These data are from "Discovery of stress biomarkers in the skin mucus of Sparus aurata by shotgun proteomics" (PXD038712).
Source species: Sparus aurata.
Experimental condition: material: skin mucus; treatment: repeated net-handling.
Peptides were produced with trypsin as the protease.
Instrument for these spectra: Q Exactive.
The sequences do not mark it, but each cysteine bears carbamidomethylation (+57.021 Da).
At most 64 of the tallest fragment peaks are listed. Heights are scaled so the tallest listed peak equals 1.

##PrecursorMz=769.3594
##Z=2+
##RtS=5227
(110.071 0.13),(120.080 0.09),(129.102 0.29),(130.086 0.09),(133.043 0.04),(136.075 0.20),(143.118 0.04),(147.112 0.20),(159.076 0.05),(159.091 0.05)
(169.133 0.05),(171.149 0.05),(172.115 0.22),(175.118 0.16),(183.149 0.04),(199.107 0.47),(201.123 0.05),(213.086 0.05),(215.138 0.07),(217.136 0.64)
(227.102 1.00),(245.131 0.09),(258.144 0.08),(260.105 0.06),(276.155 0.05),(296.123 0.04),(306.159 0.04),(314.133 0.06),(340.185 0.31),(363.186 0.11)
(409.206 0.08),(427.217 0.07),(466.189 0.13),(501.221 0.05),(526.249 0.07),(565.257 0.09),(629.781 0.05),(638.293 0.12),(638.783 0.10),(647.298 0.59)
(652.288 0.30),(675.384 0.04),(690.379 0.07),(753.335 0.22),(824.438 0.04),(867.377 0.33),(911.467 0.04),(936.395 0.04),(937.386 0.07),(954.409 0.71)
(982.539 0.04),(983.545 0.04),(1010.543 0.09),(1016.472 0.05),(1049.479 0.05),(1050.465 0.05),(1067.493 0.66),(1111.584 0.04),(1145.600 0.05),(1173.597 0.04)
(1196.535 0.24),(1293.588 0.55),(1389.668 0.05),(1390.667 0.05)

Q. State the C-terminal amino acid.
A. R (arginine).

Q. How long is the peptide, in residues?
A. Residues: 13.

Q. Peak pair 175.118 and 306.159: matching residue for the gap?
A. Gap 131.041: methionine (M), residue mass 131.040.

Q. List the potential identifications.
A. MIPELSNTSVCMR
Confidence: firm

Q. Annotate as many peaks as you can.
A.
227.102,int PE
954.409,y8
1067.493,y9
217.136,a2
647.298,y11++
1293.588,y11
199.107,int PE-CO
867.377,y7
340.185,int IPE
652.288,y5
1196.535,y10
753.335,y6
175.118,y1
466.189,y3
638.293,y11-H2O++
638.783,y11-NH3++
245.131,b2
565.257,y4
937.386,y8-NH3
427.217,int PELS
260.105,int VC
1049.479,y9-H2O
1050.465,y9-NH3
201.123,int LS
133.043,imm C(cam)
936.395,y8-H2O
306.159,y2